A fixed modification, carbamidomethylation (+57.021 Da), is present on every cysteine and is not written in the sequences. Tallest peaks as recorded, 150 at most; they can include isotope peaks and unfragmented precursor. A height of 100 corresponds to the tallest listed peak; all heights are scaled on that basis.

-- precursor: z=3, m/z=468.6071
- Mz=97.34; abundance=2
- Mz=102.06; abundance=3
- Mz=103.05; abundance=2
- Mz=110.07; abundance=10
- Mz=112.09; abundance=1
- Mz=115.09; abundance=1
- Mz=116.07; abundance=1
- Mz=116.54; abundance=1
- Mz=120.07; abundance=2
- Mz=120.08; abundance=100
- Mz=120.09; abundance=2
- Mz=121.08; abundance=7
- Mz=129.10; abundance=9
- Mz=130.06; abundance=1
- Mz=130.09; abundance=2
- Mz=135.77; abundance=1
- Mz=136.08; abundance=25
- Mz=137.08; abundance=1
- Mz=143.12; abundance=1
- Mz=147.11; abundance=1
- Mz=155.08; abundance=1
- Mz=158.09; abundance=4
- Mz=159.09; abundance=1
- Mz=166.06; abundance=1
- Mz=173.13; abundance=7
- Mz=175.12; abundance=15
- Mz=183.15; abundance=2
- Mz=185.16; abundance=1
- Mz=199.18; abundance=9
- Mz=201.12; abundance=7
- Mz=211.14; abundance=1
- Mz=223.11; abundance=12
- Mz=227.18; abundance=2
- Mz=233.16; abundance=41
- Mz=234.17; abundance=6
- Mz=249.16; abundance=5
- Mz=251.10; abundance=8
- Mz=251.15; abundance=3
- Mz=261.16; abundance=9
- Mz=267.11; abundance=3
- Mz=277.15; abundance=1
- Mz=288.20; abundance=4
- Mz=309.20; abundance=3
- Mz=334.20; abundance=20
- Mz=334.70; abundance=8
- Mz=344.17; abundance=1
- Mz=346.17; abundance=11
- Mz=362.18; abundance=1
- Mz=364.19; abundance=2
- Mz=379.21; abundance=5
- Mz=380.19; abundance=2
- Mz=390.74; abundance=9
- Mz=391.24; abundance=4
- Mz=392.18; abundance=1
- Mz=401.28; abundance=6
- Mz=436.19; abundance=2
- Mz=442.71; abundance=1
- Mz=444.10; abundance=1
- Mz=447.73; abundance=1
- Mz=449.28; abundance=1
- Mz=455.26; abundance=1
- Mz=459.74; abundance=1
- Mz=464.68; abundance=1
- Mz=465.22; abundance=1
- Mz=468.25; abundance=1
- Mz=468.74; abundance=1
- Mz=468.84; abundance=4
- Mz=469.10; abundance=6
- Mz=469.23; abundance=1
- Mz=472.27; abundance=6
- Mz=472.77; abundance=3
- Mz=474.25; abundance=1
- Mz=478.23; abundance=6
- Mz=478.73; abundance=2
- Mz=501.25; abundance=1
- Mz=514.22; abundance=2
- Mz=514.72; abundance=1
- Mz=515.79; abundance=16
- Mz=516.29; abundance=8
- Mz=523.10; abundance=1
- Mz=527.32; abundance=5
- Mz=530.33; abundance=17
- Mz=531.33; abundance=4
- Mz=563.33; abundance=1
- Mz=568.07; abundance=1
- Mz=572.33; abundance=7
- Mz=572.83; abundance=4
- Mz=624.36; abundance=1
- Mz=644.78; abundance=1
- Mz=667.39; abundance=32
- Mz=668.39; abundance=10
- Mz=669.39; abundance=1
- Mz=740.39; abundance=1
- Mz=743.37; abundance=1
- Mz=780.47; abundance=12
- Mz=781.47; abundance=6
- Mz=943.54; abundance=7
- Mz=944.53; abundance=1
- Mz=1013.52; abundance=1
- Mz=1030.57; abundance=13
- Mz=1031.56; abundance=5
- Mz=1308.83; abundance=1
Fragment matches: y1 +R at 175.12; y2 +L at 288.20; y3 +I at 401.28; y4 +E at 530.33; y5 +H at 667.39; y5 2+ at 334.20; y6 +I at 780.47; y6 2+ at 390.74; y7 +Y at 943.54; y7 2+ at 472.27; y8 +S at 1030.57; y8 2+ at 515.79; y9 2+ +I at 572.33; b2 +FL at 261.16; y1-NH3 at 158.09; y9-H2O 2+ at 563.33; a2 at 233.16; internal IS-CO at 173.13; internal LI-CO at 199.18; internal IS at 201.12; internal SY-CO at 223.11; internal LI at 227.18; internal YI-CO at 249.16; internal SY at 251.10; internal IH at 251.15; internal HE at 267.11; internal YI at 277.15; internal ISY-H2O at 346.17; internal IHE-H2O at 362.18; internal ISY at 364.19; internal IHE at 380.19; internal SYIH at 501.25; Imm-E at 102.06; Imm-H at 110.07; Imm-R-NH3 at 112.09; Imm-F at 120.08; Imm-Y at 136.08; Imm-F 13C at 121.08; Imm-Y 13C at 137.08; a2 13C at 234.17; y5 2+ 13C at 334.70; y6 2+ 13C at 391.24; y7 2+ 13C at 472.77; y8 2+ 13C at 516.29; y4 13C at 531.33; y9 2+ 13C at 572.83; y5 13C at 668.39; y5 13C2 at 669.39; y6 13C at 781.47; y8 13C at 1031.56
Assignment: FLISYIHEILR
Confidence: very strong
Theoretical neutral mass: 1402.7973 Da; Bond coverage: 9 of 10; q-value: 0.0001; Precursor neutral mass: 1402.799 Da; Residues whose order the peaks leave open: F1-L2

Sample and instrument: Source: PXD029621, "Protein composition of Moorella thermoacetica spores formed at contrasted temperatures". organism=Moorella thermoacetica ATCC 39073. Protein digestion was performed with trypsin. The mass spectrometer used was Exactive Plus, with HCD as the fragmentation method.